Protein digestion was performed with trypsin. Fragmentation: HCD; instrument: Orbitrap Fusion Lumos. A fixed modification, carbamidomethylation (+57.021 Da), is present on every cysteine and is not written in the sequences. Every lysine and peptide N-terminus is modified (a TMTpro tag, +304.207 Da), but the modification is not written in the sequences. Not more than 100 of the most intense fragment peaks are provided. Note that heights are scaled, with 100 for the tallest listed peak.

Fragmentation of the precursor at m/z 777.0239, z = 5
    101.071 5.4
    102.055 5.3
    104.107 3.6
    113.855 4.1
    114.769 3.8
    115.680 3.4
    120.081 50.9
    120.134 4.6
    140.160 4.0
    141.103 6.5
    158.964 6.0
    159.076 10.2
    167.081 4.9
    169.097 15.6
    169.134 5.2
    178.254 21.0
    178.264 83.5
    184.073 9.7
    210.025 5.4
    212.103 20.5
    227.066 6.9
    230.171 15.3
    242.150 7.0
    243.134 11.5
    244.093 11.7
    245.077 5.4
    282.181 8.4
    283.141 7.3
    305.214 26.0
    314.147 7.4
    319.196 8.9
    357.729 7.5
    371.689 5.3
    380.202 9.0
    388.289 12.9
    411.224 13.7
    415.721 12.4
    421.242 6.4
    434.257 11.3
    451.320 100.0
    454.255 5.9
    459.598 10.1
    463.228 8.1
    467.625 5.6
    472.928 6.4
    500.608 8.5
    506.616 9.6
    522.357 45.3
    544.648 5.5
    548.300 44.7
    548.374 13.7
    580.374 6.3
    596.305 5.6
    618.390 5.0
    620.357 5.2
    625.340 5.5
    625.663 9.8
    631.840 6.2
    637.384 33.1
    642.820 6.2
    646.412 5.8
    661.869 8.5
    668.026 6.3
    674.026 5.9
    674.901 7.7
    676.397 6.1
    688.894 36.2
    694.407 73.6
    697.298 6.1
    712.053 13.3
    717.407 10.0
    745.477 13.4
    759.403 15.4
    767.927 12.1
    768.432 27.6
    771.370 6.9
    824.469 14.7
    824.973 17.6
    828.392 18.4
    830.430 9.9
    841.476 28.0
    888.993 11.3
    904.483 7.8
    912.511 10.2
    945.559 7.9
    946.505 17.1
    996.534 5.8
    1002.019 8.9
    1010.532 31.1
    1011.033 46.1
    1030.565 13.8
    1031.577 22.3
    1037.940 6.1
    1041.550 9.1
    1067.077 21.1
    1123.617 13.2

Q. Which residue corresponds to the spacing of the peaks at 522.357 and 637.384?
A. The two peaks differ by 115.027; this matches asparagine (N) with deamidation, residue mass 115.027.

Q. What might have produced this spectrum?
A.
#1 ENPNANKGTLEDQIIQANPALEAFGN[Deamidated]AK | 0.99

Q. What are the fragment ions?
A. Imm-Q (101.071) | Imm-E (102.055) | Imm-F (120.081) | PA-28 internal (141.103) | GT internal (159.076) | PA internal (169.097) | NP internal (212.103) | ED-18 internal (227.066) | QI internal (242.150) | LE internal (243.134) | DQ internal (244.093) | ED internal (245.077) | PAL internal (282.181) | PNA internal (283.141) | whole tag (305.214) | QAN internal (314.147) | y3^2+ (319.196) | PALE internal (411.224) | y5^2+ (421.242) | b1 (434.257) | y1 (451.320) | y2 (522.357) | b2 (548.300) | ANK internal (618.390) | y3-17 (620.357) | y3 (637.384) | y10^2+ (661.869) | y4-18 (676.397) | b7^2+ (688.894) | y4 (694.407) | b8^2+ (717.407) | b4 (759.403) | b9^2+ (767.927) | b10^2+ (824.469) | b10^2+ iso1 (824.973) | b5 (830.430) | y5 (841.476) | b11^2+ (888.993) | y6 (912.511) | b12^2+ (946.505) | b13-17^2+ (1002.019) | b13^2+ (1010.532) | b13^2+ iso1 (1011.033) | y7 (1041.550) | b14^2+ (1067.077) | b15^2+ (1123.617)